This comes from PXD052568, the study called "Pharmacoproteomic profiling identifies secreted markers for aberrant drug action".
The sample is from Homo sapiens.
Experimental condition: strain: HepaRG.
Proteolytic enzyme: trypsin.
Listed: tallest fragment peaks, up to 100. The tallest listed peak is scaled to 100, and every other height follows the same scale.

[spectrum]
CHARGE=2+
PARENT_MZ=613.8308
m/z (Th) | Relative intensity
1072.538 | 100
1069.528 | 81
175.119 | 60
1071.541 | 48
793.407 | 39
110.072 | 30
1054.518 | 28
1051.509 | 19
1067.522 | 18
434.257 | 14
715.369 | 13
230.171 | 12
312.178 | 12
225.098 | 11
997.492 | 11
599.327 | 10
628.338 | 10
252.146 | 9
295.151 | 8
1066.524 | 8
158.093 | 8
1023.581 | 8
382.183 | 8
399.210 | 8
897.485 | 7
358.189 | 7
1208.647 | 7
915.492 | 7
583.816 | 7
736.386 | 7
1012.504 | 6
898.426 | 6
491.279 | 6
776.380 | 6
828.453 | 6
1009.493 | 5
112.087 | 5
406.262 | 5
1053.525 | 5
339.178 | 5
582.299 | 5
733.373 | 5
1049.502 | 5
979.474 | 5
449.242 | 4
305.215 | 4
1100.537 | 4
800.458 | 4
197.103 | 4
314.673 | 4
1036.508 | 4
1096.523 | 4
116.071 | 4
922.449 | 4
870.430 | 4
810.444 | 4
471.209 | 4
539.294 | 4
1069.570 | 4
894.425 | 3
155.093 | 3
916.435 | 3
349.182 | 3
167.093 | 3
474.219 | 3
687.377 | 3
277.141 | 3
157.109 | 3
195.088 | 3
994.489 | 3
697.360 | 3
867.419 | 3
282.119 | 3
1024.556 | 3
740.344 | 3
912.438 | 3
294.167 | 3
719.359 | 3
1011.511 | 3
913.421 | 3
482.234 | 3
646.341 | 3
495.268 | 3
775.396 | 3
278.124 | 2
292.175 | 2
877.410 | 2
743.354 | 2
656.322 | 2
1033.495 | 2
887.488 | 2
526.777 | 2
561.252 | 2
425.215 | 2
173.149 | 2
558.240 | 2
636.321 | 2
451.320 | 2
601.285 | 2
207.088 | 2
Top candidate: [+304.2071]-EGHSLSHR (high)
Chemical formula: C45[13C]7H84N16[15N]2O16 | Calculated monoisotopic mass: 1225.6488 Da | Matched intensity: 38% | Bond coverage: 7 of 7 | Taxon: Homo sapiens | Precursor neutral mass: 1225.647 Da | Order not fixed by the main ion series: none
Peaks accounted for: immonium H = 110.072, immonium R-NH3 = 112.087, y1-H2O = 157.109, y1-NH3 = 158.093, y1 = 175.119, GHS internal = 282.119, y2-H2O = 294.167, y2-NH3 = 295.151, cleaved tag = 305.215, y2 = 312.178, b4-H2O^2 = 349.182, b4^2 = 358.189, y3-NH3 = 382.183, y3 = 399.210, a1 = 406.262, HSLS internal = 425.215, b1 = 434.257, b6-H2O^2 = 449.242, b2 = 491.279, y4-NH3 = 495.268, b7^2 = 526.777, y5-NH3 = 582.299, y5 = 599.327, b3 = 628.338, a4 = 687.377, b4-H2O = 697.360, b4 = 715.369, y6-NH3 = 719.359, y6 = 736.386, y7-H2O = 775.396, y7-NH3 = 776.380, y7 = 793.407, a5 = 800.458, b5-H2O = 810.444, b5 = 828.453, a6 = 887.488, b6 = 915.492